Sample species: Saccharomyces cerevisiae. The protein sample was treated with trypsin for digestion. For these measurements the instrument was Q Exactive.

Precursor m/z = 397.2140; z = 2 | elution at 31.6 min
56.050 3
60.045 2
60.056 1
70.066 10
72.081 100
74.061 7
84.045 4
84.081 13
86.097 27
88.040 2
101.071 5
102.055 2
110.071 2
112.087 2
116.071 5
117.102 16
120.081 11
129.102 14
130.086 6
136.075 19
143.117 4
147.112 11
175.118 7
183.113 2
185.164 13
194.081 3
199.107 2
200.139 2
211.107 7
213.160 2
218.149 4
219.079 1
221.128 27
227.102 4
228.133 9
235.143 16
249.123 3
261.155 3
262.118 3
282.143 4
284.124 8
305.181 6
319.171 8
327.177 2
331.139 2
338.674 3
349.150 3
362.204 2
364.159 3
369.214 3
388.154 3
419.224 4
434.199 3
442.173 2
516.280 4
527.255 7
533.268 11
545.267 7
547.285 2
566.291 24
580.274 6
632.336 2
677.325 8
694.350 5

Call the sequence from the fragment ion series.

With m/z 397.2140 and charge 2+, the precursor has a neutral mass of 792.413 Da.

The y-ion series, read from the C-terminus, with a start of 19.018 (water plus a proton):
y1 147.112: +128.094 = K
y2 218.149: +71.037 = A
y3 305.181: +87.032 = S
y4 419.224: +114.043 = N
y5 566.291: +147.067 = F
y6 694.350: +128.059 = Q
Difference between MH+ and the last y ion: 99.07 = V

The peptide comes out as VQFNSAK, calculated mass 792.413 Da.

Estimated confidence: 0.99
Explained peaks: imm. S at 60.05, imm. V at 72.08, imm. Q-NH3 at 84.05, imm. K-NH3 at 84.08, imm. Q at 101.07, imm. F at 120.08, y1-H2O+ at 129.10, y1-NH3+ at 130.09, y1+ at 147.11, a2+ at 200.14, b2-NH3+ at 211.11, y2+ at 218.15, b2+ at 228.13, y3+ at 305.18, FNS-H2O internal at 331.14, y6-H2O++ at 338.67, FNS internal at 349.15, y4+ at 419.22, y5+ at 566.29, y6-NH3+ at 677.33, y6+ at 694.35
Probable second peptide in the scan: YVVDSGR/2 at m/z 398.20, with y1+ at 175.12, y3+ at 319.17, b3+ at 362.20, y4+ at 434.20, y5+ at 533.27, y6+ at 632.34